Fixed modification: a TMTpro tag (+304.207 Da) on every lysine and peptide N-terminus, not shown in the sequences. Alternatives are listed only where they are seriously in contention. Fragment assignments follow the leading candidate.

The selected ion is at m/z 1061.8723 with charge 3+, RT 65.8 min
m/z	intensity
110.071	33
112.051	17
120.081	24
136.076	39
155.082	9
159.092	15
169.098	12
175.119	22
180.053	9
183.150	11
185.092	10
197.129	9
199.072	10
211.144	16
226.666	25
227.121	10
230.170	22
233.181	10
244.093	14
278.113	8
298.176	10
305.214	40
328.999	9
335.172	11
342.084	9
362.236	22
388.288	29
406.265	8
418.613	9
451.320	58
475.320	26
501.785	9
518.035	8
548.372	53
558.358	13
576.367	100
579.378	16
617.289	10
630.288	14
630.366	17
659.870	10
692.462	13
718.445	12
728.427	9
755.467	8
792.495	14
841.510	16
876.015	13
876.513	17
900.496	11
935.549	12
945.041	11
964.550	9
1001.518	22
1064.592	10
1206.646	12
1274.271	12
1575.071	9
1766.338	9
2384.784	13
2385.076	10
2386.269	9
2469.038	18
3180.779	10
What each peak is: y1 +K at 451.320; y2 +Q at 579.378; y3 +L at 692.462; y5 +NE at 935.549; y6 +E at 1064.592; b1 +G at 362.236; b2 +L at 475.320; b3 +T at 576.367; b6 +PPA at 841.510; b3-H2O at 558.358; a3 at 548.372; int. PPASYN at 630.288; imm. Y at 136.076; imm. W at 159.092; tag ion at 305.214
Sequences that fit:
1. GLTPPASYNLDDDQAAWENELQK (0.90)
Mods: only the fixed ones
Elemental formula: C128[13C]14H217N31[15N]4O47
Calculated mass: 3182.6017 Da
Intensity explained: 41%
Cleavages seen: 9 of 22
Observed mass: 3182.595 Da
Stretches of unproven order: P4-A6, S7-W17, N19-E20

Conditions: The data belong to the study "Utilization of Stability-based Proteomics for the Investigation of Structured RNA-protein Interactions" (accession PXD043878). Sample from Homo sapiens. Sample details: strain: LNCaP; material: nuclear lysate. Enzyme: trypsin. Recorded with HCD fragmentation (instrument: Orbitrap Exploris 480).